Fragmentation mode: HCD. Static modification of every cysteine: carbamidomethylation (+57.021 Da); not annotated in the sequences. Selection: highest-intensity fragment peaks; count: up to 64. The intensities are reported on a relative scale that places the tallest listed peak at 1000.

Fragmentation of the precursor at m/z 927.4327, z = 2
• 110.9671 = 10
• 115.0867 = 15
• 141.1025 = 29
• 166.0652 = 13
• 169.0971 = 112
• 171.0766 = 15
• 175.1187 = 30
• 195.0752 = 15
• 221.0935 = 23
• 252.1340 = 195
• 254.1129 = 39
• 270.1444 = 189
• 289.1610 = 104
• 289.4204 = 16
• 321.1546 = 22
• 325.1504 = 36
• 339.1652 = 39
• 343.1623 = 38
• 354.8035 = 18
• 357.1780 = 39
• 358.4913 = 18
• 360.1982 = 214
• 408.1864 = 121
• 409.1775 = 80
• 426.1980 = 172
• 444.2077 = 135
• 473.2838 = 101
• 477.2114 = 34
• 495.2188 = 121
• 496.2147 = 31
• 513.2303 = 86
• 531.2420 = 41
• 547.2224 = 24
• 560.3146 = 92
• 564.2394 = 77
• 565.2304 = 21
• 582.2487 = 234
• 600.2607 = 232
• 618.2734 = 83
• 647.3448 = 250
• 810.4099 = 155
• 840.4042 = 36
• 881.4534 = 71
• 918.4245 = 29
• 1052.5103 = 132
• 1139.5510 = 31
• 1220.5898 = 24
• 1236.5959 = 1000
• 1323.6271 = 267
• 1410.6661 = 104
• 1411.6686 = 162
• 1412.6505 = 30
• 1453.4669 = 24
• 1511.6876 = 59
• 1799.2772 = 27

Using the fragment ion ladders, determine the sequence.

The precursor appears at m/z 927.4327 with charge 2+; its neutral mass is 1852.851 Da.

With water plus a proton (19.018) as the starting point, the y ladder from the C-terminus reads:
y1 175.1187: +156.1009 = R
y2 289.1610: +114.0423 = N
y3 360.1982: +71.0372 = A
y4 473.2838: +113.0856 = L/I
y5 560.3146: +87.0308 = S
y6 647.3448: +87.0302 = S
y7 810.4099: +163.0651 = Y
y8 881.4534: +71.0435 = A
y10 1052.5103: +171.0569 = a gap that may be G + N (this step gives no order)
y11 1139.5510: +87.0407 = S
y12 1236.5959: +97.0449 = P
y13 1323.6271: +87.0312 = S
y14 1410.6661: +87.0390 = S
Last y ion to MH+: 443.19 = an unread stretch

The b-ion series, read from the N-terminus, with a start of 1.007 (one proton):
b(n) 343.1623: +342.1550 = an unread stretch
b(n) 444.2077: +101.0454 = T
b(n) 531.2420: +87.0343 = S
b(n) 618.2734: +87.0314 = S

Sequence with mass gaps: (342.1550 Da)TSSPS(171.0569 Da)AYSSLANR. L stands for leucine or isoleucine, which have the same mass.

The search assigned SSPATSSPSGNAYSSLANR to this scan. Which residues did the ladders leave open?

342.1550 = SSPA (calculated 342.154)
171.0569 = GN (calculated 171.064)
The whole peptide comes to 1852.855 Da, against 1852.851 measured.

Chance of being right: 99%
Ion assignments: 1236.60 is y12, 1323.63 is y13, 647.34 is y6, 600.26 is b7-H2O, 360.20 is y3, 252.13 is internal PAT-H2O, 270.14 is internal PAT, 426.20 is b5-H2O, 1411.67 is y14+i, 810.41 is y7, 444.21 is b5, 1052.51 is y10, 169.10 is internal PA, 1410.67 is y14, 289.16 is y2, 473.28 is y4, 560.31 is y5, 513.23 is b6-H2O, 618.27 is b7, 881.45 is y8, 1511.69 is y15, 531.24 is b6, 254.11 is b3-H2O, 357.18 is internal SPAT, 343.16 is b4, 840.40 is y17^2, 325.15 is b4-H2O, 1139.55 is y11, 175.12 is y1, 141.10 is internal PA-CO, 918.42 is prec-H2O^2